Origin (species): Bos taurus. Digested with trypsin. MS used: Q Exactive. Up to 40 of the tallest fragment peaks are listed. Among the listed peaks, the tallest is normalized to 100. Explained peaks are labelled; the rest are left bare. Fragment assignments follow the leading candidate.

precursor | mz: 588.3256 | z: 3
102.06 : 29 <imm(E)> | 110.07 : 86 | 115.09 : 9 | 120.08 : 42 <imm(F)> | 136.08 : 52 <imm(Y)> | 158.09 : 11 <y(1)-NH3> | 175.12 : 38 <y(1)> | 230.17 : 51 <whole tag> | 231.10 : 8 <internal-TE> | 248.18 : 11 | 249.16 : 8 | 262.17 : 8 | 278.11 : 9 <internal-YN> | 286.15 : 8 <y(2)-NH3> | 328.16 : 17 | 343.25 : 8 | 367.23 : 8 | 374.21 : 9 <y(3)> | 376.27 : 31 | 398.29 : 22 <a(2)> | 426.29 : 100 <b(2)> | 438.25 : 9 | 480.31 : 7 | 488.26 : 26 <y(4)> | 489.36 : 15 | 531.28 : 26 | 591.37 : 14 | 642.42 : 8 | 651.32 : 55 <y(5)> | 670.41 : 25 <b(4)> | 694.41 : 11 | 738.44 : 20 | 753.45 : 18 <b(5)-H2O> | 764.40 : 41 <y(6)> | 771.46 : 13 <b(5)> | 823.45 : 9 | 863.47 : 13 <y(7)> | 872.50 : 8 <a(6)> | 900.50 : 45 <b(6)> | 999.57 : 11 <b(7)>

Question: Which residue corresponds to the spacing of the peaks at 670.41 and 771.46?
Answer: Gap: 101.05 | Match: threonine (T) | Residue mass: 101.05

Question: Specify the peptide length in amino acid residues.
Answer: 13 amino acid residues.

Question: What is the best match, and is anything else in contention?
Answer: [+229.1629]-PVPFTEVLYNAQR [secure]

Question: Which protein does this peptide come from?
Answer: Protein HP-20 homolog (Q2KIT0), residues 85 to 97.

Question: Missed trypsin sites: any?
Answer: It has none.